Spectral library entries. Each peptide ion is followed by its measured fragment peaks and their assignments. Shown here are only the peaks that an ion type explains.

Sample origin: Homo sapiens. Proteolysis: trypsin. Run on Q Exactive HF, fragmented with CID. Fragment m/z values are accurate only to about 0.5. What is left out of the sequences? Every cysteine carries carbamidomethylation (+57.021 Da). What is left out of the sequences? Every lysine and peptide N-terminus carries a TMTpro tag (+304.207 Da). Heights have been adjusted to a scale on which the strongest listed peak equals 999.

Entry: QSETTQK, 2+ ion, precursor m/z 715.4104
451.31   491 y1
520.29   999 b2
579.40   132 y2
649.33   316 b3
680.36   404 y3
706.59   921 precursor-H2O++
750.33   137 b4
781.47   283 y4
851.41   162 b5
979.46   332 b6
997.56   518 y6
Certainty: near certain, 99%

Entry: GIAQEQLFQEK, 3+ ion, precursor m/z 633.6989
354.76   67 y3++
402.27   55 b5++
428.35   131 y4++
451.33   686 y1
452.25   107 y1 M+1
466.34   197 b6++
475.33   58 b2
484.86   82 y5++
522.88   999 b7++
562.36   44 y2-H2O
580.35   447 y2
581.32   99 y2 M+1
596.44   558 b8++
660.51   81 b9++
674.38   67 b4
690.41   47 y3-H2O
691.40   58 y3-NH3
708.40   291 y3
709.36   42 y3 M+1
725.08   810 b10++
803.47   60 b5
838.49   47 y4-NH3
855.48   177 y4
931.49   124 b6
932.45   43 b6 M+1
1044.59   212 b7
1045.65   53 b7 M+1
1191.66   95 b8
Certainty: near certain, 99%